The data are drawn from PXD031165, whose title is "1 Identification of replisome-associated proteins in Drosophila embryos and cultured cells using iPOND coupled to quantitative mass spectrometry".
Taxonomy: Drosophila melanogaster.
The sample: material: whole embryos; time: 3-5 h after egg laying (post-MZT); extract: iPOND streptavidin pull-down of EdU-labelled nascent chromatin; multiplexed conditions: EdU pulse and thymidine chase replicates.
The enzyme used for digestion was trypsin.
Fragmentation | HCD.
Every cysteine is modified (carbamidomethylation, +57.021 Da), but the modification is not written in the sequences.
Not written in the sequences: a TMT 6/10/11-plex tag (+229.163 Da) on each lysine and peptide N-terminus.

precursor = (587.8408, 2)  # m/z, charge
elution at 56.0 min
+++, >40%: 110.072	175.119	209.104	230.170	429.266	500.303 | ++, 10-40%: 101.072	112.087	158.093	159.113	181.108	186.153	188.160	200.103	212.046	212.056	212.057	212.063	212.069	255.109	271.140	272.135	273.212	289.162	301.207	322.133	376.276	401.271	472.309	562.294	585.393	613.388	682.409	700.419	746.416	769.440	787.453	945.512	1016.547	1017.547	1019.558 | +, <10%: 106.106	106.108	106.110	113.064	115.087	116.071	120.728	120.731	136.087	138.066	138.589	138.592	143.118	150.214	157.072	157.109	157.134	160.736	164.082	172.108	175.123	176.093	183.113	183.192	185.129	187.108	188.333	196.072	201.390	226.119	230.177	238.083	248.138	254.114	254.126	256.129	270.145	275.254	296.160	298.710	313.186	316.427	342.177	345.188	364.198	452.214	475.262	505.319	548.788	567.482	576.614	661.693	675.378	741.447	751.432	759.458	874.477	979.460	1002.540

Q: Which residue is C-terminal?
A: Arginine (R)

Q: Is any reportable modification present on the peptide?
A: No.

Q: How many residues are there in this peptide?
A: 9 residues.

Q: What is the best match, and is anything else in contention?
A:
- AQALSSVNR (confidence 0.99)

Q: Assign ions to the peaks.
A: [(101.072, "Q immonium"), (112.087, "R-NH3 immonium"), (157.109, "y1-H2O"), (158.093, "y1-NH3"), (175.119, "y1"), (230.170, "whole tag"), (272.135, "y2-NH3"), (273.212, "a1"), (289.162, "y2"), (301.207, "b1"), (313.186, "internal-QAL"), (401.271, "a2"), (429.266, "b2"), (472.309, "a3"), (475.262, "y4"), (500.303, "b3"), (562.294, "y5"), (585.393, "a4"), (613.388, "b4"), (675.378, "y6"), (682.409, "b5-H2O"), (700.419, "b5"), (746.416, "y7"), (759.458, "a6"), (769.440, "b6-H2O"), (787.453, "b6"), (874.477, "y8")]

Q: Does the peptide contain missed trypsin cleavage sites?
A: Count: 0.